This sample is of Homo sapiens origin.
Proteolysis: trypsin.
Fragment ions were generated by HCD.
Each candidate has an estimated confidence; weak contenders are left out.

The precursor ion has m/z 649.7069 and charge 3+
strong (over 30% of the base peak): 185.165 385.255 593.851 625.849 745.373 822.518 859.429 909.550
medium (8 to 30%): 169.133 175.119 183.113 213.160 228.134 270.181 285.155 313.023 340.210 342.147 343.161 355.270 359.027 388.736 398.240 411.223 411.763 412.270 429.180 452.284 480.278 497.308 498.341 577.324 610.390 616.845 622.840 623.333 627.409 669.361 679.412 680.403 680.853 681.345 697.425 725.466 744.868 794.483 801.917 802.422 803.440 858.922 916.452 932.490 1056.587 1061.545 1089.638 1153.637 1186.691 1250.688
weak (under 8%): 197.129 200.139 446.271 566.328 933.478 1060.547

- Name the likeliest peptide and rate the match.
  LVGLNLSPPM[Oxidation]SPVQLPLR (0.99)

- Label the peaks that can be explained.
  m/z 175.119: y1
m/z 385.255: y3
m/z 498.341: y4
m/z 725.466: y6
m/z 822.518: y7
m/z 411.763: y7++
m/z 909.550: y8
m/z 1056.587: y9
m/z 1153.637: y10
m/z 577.324: y10++
m/z 1250.688: y11
m/z 625.849: y11++
m/z 669.361: y12++
m/z 213.160: b2
m/z 270.181: b3
m/z 497.308: b5
m/z 610.390: b6
m/z 697.425: b7
m/z 794.483: b8
m/z 446.271: y8-H2O++
m/z 1089.638: y10-CH4SO
m/z 1186.691: y11-CH4SO
m/z 593.851: y11-CH4SO++
m/z 616.845: y11-H2O++
m/z 480.278: b5-NH3
m/z 679.412: b7-H2O
m/z 680.403: b7-NH3
m/z 185.165: a2
m/z 169.133: int(PV-CO)
m/z 197.129: int(PV)
m/z 200.139: int(LN-CO)
m/z 228.134: int(LN)
m/z 285.155: int(GLN)
m/z 342.147: int(PPM[Oxidation])
m/z 398.240: int(GLNL)
m/z 429.180: int(SPPM[Oxidation])
m/z 452.284: int(QLPL)

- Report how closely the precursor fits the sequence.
  Theoretical m/z 649.7080; mass error -1.8 ppm.

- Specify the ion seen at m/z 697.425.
  The m/z 697.425 peak is b7, meaning the first 7 residues (LVGLNLS), charge 1+.